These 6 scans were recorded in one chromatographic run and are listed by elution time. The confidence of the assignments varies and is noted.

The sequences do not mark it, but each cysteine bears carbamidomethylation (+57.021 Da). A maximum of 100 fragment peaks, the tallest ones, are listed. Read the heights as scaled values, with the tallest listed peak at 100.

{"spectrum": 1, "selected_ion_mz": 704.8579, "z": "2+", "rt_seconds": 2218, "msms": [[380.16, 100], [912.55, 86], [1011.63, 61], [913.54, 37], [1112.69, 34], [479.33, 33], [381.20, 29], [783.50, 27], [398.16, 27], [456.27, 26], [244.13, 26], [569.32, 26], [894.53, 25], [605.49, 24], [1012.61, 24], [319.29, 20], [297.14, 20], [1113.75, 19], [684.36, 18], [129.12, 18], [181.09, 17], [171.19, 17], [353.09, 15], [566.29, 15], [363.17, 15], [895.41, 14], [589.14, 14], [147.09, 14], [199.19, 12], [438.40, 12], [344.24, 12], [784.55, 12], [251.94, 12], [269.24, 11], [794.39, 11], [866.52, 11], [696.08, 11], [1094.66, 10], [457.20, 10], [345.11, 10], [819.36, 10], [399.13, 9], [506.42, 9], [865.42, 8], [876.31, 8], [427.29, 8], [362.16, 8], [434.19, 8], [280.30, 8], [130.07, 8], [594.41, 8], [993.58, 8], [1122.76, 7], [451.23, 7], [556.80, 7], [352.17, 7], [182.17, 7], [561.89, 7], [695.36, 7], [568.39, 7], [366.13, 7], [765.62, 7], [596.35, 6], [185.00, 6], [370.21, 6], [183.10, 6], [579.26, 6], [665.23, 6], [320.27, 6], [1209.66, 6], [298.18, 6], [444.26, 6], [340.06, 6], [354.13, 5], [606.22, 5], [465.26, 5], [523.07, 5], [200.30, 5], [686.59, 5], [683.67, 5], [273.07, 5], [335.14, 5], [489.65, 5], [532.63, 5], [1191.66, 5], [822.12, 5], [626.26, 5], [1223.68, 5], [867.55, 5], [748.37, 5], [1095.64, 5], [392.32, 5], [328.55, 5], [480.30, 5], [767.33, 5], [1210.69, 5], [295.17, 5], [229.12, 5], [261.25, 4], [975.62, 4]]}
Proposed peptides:
1. (fo)-GNPTVEVDLHTAK - probable
Mods: formylation on the N-terminus
Molecular formula: C60H97N17O22
Taxon: Homo sapiens
Measured neutral mass: 1407.701 Da
Assigned peaks: 129.12 y1-18, 147.09 y1, 269.24 a3, 297.14 b3, 319.29 y3, 370.21 a4, 380.16 b4-18, 392.32 y7^2, 398.16 b4, 399.13 b4 13C, 456.27 y4, 457.20 y4 13C, 479.33 b5-18, 506.42 y9^2, 556.80 y10^2, 569.32 y5, 605.49 y11^2, 626.26 b6, 684.36 y6, 696.08 precursor-18^2, 783.50 y7, 784.55 y7 13C, 894.53 y8-18, 895.41 y8-18 13C, 912.55 y8, 913.54 y8 13C, 993.58 y9-18, 1011.63 y9, 1012.61 y9 13C, 1094.66 y10-18, 1112.69 y10, 1113.75 y10 13C, 1209.66 y11, 1210.69 y11 13C

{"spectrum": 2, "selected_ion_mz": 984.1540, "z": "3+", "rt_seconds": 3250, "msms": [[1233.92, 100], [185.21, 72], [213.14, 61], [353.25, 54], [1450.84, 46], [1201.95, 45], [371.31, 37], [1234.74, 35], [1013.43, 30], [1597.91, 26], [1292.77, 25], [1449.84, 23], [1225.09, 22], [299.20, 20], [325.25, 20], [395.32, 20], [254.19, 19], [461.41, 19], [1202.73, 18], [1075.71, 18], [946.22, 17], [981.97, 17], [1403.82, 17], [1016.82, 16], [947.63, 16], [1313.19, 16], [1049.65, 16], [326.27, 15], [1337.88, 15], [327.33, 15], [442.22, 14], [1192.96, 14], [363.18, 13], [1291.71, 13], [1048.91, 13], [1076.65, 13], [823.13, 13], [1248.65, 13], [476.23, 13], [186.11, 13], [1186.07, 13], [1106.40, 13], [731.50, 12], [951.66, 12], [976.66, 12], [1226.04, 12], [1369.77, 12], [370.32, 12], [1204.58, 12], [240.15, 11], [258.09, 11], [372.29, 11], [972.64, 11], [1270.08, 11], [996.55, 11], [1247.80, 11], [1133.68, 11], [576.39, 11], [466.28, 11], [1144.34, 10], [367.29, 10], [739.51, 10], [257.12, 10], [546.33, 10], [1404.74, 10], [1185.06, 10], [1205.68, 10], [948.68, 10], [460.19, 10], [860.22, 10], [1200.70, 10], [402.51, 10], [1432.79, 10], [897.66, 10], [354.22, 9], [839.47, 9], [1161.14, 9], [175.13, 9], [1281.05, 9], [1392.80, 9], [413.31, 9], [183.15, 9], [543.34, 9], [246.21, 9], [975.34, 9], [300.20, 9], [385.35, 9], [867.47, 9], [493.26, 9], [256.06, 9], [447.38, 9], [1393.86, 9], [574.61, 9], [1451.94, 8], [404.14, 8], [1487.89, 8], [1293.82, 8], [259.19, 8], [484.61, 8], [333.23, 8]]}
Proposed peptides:
1. VIISAPSADAPMFVM(ox)GVN(deam)HEKYDNSLK - uncertain
2. VIISAPSADAPM(ox)FVMGVN(deam)HEKYDNSLK - outside chance
Taxon: Homo sapiens
Measured neutral mass: 2949.440 Da
Assigned peaks, assuming the first: 185.21 a2, 213.14 b2, 370.32 y6^2 or b8^2, 395.32 b4-18, 413.31 b4, 461.41 y4, 466.28 b5-18, 576.39 y5, 739.51 b8 or y6, 867.47 y7, 996.55 y8, 1013.43 y17^2, 1048.91 y18^2, 1106.40 y19^2 or b21^2, 1133.68 y9, 1233.92 y22^2, 1248.65 y10, 1313.19 y24^2, 1369.77 y25^2

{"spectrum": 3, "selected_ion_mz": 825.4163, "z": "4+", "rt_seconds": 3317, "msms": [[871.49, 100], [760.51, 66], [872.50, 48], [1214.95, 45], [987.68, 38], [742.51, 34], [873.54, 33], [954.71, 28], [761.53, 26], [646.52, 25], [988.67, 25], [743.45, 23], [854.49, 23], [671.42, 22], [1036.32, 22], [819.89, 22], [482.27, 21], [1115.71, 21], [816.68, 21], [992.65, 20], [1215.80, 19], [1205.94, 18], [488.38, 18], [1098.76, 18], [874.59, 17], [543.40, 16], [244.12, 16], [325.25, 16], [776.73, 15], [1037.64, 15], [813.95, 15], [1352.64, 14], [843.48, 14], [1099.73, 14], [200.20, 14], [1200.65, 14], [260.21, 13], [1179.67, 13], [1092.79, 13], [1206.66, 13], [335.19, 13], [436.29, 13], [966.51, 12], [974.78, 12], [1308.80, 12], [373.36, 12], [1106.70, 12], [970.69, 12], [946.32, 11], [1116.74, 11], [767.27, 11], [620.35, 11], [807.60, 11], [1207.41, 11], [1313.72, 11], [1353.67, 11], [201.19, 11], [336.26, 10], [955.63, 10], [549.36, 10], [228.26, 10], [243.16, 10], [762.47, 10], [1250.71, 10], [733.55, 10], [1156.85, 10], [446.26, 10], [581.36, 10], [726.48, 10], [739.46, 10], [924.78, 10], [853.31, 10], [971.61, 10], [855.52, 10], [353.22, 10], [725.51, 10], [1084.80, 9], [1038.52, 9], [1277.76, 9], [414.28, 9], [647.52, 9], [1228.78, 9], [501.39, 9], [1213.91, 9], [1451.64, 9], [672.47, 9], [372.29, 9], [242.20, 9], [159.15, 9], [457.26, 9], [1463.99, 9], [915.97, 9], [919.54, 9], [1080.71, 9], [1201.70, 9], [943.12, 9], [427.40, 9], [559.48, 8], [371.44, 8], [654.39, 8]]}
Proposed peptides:
1. QREEQAEPD(-h2o)GTEVADKAAYLQNLNSADLLK - uncertain
2. QREEQAEPDGT(-h2o)EVADKAAYLQNLNSADLLK - outside chance
Taxon: Homo sapiens
Measured neutral mass: 3297.636 Da
Assigned peaks, assuming the first: 260.21 y2, 373.36 y3, 414.28 b3, 436.29 b7^2, 488.38 y4, 543.40 b4, 559.48 y5, 646.52 y6, 647.52 y6 13C, 654.39 b5-17, 671.42 b5, 672.47 b5 13C, 726.48 b13^2 or y20^3, 742.51 b6, 760.51 y7, 761.53 y7 13C, 843.48 a7, 854.49 b7-17, 855.52 b7-17 13C, 871.49 b7, 872.50 b7 13C, 924.78 y17^2, 954.71 b18^2, 987.68 y9, 988.67 y9 13C, 1036.32 b19^2, 1092.79 b20^2, 1115.71 y10, 1116.74 y10 13C, 1156.85 b21^2, 1213.91 b22^2, 1214.95 y23^2, 1228.78 y11, 1352.64 b12, 1353.67 b12 13C, 1451.64 b13, 1463.99 b27^2

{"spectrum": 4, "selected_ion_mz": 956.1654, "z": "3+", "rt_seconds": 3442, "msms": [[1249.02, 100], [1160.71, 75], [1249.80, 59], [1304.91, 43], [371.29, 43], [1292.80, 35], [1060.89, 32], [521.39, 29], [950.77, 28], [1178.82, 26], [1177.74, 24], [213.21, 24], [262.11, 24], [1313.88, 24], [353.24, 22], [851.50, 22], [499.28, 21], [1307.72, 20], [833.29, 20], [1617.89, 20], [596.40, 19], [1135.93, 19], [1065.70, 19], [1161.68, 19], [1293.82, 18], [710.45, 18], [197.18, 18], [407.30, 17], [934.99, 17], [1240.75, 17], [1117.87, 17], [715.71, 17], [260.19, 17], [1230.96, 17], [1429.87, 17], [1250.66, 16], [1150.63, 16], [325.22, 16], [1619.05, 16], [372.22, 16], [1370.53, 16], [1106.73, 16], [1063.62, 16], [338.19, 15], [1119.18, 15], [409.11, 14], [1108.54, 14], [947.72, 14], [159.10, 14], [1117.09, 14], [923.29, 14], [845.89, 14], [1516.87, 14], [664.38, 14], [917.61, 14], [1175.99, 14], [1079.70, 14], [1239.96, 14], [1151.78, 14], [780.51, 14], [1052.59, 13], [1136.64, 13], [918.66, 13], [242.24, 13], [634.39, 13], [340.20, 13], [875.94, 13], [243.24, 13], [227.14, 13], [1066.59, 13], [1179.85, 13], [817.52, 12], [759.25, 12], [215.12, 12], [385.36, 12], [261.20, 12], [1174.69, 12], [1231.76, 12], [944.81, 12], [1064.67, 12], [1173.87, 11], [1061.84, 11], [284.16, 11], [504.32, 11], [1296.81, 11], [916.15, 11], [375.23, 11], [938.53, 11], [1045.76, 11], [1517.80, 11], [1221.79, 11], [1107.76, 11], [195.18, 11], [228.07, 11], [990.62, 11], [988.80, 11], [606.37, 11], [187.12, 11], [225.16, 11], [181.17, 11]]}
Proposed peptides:
1. KIEPELD(-h2o)GSAQVTSHDASTNGLINFIK - favoured
2. KIEPELDGS(-h2o)AQVTSHDASTNGLINFIK - outside chance
Taxon: Homo sapiens
Measured neutral mass: 2865.474 Da
Assigned peaks, assuming the first: 242.24 b2, 260.19 y2, 353.24 b3-18, 371.29 b3, 407.30 y3, 504.32 y4-17, 521.39 y4, 634.39 y5, 710.45 b6, 715.71 y13^2, 759.25 y14^2, 923.29 y17^2, 1060.89 b21^2, 1106.73 y10, 1107.76 y10 13C, 1117.09 b22^2, 1135.93 y22^2, 1150.63 b11, 1151.78 b11 13C, 1160.71 y11-17, 1161.68 y11-17 13C, 1173.87 b23^2, 1177.74 y11, 1221.79 b24-18^2 or a12, 1230.96 b24^2, 1249.02 y24^2, 1292.80 y12, 1293.82 y12 13C, 1429.87 y13, 1516.87 y14, 1517.80 y14 13C, 1617.89 y15, 1619.05 y15 13C

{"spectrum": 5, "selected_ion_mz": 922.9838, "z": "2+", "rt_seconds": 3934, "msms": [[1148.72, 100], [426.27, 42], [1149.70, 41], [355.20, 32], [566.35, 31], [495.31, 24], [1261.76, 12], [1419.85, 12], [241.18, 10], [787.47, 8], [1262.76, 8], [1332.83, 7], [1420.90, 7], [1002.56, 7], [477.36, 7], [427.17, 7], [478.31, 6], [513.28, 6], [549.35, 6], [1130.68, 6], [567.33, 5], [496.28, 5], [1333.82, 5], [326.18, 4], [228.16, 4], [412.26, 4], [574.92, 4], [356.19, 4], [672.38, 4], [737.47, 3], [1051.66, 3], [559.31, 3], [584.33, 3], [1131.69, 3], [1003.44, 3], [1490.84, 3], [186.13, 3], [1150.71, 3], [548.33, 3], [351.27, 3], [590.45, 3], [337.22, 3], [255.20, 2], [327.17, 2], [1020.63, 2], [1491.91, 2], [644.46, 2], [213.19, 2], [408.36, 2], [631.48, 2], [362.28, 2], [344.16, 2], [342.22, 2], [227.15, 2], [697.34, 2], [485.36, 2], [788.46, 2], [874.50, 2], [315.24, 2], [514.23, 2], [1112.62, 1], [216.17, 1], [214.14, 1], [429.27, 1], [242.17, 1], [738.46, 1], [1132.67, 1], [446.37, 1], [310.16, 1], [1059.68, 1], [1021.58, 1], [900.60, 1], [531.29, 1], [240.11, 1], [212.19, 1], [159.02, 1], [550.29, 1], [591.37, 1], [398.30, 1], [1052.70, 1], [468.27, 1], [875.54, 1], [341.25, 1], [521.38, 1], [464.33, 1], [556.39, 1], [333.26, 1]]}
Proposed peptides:
1. (fo)-VLNASAIPEGQFIDSKK - probable
Mods: formylation on the N-terminus
Molecular formula: C82H133N21O27
Measured neutral mass: 1843.953 Da
Assigned peaks: 213.19 a2, 241.18 b2, 337.22 b3-18, 355.20 b3, 356.19 b3 13C, 362.28 y3, 408.36 b4-18, 426.27 b4, 427.17 b4 13C, 477.36 y4, 495.31 b5-18, 513.28 b5, 514.23 b5 13C, 566.35 b6-18, 574.92 y10^2, 584.33 b6, 590.45 y5, 591.37 y5 13C, 631.48 y11^2, 737.47 y6, 738.46 y6 13C, 1051.66 y9, 1052.70 y9 13C, 1130.68 y10-18, 1148.72 y10, 1149.70 y10 13C, 1261.76 y11, 1262.76 y11 13C, 1332.83 y12, 1333.82 y12 13C, 1419.85 y13, 1420.90 y13 13C, 1490.84 y14, 1491.91 y14 13C

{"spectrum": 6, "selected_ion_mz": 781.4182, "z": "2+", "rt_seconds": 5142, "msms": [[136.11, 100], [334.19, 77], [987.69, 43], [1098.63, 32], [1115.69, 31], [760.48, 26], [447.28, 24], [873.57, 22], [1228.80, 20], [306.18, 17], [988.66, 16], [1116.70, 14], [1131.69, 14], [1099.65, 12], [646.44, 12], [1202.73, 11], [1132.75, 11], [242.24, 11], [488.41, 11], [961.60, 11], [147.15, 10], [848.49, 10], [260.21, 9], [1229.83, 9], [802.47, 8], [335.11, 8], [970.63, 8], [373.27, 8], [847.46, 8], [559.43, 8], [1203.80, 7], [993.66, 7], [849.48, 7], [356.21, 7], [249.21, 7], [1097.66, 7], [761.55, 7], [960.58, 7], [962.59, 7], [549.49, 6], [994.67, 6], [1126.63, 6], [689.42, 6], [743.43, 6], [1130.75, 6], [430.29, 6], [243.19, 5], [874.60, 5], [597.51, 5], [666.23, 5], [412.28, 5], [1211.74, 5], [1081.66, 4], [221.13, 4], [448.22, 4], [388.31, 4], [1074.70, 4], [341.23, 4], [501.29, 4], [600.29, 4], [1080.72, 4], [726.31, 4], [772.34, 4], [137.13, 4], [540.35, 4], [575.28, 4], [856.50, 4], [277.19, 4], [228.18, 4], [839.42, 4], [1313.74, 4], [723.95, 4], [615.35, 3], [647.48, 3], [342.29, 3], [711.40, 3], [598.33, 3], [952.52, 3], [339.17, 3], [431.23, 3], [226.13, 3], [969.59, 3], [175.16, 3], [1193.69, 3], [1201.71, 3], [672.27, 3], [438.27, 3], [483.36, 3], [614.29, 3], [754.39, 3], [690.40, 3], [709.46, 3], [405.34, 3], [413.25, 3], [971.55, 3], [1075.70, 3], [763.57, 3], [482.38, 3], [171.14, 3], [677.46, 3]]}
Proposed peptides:
1. (fo)-AAYLQNLNSADLLK - probable
Mods: formylation on the N-terminus
Molecular formula: C69H112N18O23
Taxon: Homo sapiens
Measured neutral mass: 1560.822 Da
Assigned peaks: 136.11 imm. Y, 147.15 y1, 171.14 b2, 242.24 y2-18, 260.21 y2, 306.18 a3, 334.19 b3, 373.27 y3, 447.28 b4, 448.22 b4 13C, 488.41 y4, 559.43 y5, 575.28 b5, 646.44 y6, 647.48 y6 13C, 672.27 b6-17, 689.42 b6, 690.40 b6 13C, 743.43 y7-17, 760.48 y7, 761.55 y7 13C, 802.47 b7, 856.50 y8-17, 873.57 y8, 874.60 y8 13C, 969.59 y9-18, 970.63 y9-17, 971.55 y9-17 13C, 987.69 y9, 988.66 y9 13C, 1074.70 b10, 1075.70 b10 13C, 1097.66 y10-18, 1098.63 y10-17, 1099.65 y10-17 13C, 1115.69 y10, 1116.70 y10 13C, 1211.74 y11-17, 1228.80 y11, 1229.83 y11 13C

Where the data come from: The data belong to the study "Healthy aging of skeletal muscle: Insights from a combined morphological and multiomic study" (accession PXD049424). The analysed material came from Homo sapiens. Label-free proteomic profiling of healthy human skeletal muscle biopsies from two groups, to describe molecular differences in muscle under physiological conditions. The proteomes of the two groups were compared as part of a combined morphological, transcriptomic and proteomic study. Experimental condition: material: skeletal muscle biopsy; clinical group: healthy (no neuromuscular disorder); extract: whole tissue protein lysate, tryptic digest. Digestion protease: trypsin. Spectra from Orbitrap Fusion Lumos, fragmentation method HCD. Expect fragment mass errors of up to 0.5 m/z.